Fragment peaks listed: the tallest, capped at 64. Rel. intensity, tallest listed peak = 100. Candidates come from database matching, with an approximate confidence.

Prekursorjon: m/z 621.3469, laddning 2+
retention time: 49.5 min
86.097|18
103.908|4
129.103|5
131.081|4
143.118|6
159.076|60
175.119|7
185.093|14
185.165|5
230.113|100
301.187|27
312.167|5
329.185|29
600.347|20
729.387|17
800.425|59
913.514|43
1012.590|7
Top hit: TGAVIAETAVGPR
How sure: firm
Formula: C53H92N16O18
Share of listed intensity explained: 82%
Neutral mass: 1240.679 Da
Peak labels: {"b3": 230.113, "b2": 159.076, "y8": 800.425, "b4": 329.185, "a4": 301.187, "y6": 600.347, "imm. L/I": 86.097, "y7": 729.387, "y1": 175.119, "y10": 1012.590, "y3-NH3": 312.167, "a2": 131.081}

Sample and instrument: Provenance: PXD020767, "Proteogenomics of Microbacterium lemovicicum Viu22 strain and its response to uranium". The sample material stems from Microbacterium sp. LEw-1055. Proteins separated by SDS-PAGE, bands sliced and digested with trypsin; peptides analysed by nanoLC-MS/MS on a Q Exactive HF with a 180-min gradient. Recorded for this sample: strain: Viu22. Protease for the digest: trypsin. Run on Q Exactive HF.